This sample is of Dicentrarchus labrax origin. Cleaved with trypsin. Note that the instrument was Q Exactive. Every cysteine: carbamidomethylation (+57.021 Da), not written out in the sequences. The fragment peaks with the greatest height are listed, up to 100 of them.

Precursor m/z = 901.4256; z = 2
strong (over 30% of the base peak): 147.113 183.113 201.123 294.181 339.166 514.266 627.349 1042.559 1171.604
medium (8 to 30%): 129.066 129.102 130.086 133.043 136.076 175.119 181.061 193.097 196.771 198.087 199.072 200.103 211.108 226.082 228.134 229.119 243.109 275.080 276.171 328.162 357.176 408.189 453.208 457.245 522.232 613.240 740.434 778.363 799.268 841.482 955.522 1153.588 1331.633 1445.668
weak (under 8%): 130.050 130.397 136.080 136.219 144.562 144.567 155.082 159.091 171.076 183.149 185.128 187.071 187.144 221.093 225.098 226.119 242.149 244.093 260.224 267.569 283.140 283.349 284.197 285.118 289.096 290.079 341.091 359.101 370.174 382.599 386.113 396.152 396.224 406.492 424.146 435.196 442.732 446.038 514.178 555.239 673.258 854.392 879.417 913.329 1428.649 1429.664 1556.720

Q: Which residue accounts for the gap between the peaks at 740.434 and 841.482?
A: Between the peaks lies a gap of 101.048, matching threonine (T), for which the residue mass is 101.048.

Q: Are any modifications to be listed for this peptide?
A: The answer is no.

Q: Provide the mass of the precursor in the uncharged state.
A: 1800.837 Da, where the mass equals 2 times (m/z − 1.00728).

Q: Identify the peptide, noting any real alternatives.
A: EVQNCESNTLLGYFK - 0.99

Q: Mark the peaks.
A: 147.113 is y1 +K, 294.181 is y2 +F, 457.245 is y3 +Y, 514.266 is y4 +G, 627.349 is y5 +L, 740.434 is y6 +L, 841.482 is y7 +T, 955.522 is y8 +N, 1042.559 is y9 +S, 1171.604 is y10 +E, 1331.633 is y11 +C, 1445.668 is y12 +N, 229.119 is b2 +EV, 357.176 is b3 +Q, 129.102 is y1-H2O, 130.086 is y1-NH3, 276.171 is y2-H2O, 1153.588 is y10-H2O, 1428.649 is y12-NH3, 1556.720 is y13-NH3, 778.363 is y13-H2O^2, 211.108 is b2-H2O, 339.166 is b3-H2O, 453.208 is b4-H2O, 613.240 is b5-H2O, 201.123 is a2, 193.097 is internal GY-CO, 221.093 is internal GY, 228.134 is internal VQ, 243.109 is internal QN, 275.080 is internal NC, 284.197 is internal LLG, 290.079 is internal CE, 133.043 is immonium C(cam), 136.076 is immonium Y, 1429.664 is y12-NH3 iso1